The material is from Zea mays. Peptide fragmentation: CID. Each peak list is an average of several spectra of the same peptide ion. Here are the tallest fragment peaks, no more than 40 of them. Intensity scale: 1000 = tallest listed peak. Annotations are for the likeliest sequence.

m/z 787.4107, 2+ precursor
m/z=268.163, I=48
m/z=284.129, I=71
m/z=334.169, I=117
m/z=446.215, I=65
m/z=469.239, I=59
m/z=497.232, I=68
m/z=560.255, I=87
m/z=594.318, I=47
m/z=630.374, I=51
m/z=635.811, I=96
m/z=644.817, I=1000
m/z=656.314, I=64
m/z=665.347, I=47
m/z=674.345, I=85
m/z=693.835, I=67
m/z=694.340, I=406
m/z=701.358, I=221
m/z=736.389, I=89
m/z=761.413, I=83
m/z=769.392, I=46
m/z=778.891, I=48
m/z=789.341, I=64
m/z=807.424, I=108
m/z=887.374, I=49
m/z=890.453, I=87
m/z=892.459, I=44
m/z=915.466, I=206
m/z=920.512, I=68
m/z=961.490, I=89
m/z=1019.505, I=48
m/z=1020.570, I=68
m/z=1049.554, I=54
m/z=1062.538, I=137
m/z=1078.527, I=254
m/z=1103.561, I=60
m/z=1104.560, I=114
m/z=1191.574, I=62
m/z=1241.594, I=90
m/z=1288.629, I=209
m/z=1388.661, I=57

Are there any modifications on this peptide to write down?
No modifications to list.

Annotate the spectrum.
* 630.374 = y6
* 761.413 = y7
* 890.453 = y8
* 961.490 = y9
* 1062.538 = y10
* 1191.574 = y11
* 1288.629 = y12
* 644.817 = y12 2+
* 701.358 = y13 2+
* 635.811 = y12-H2O 2+
* 268.163 = b3-H2O
* 778.891 = prec-NH3 2+

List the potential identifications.
ATLPETAEMIDLAAK
Posterior probability: 99%
Lower-ranked matches: none

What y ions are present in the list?
y6, y7, y8, y9, y10, y11, y12 and y13.

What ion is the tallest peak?
The peak at m/z 644.817 belongs to y12 2+, i.e. the last 12 residues (PETAEMIDLAAK), charge 2+.

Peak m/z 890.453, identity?
Ion: y8. m/z: 890.453. Corresponds to the last 8 residues (EMIDLAAK), charge 1+.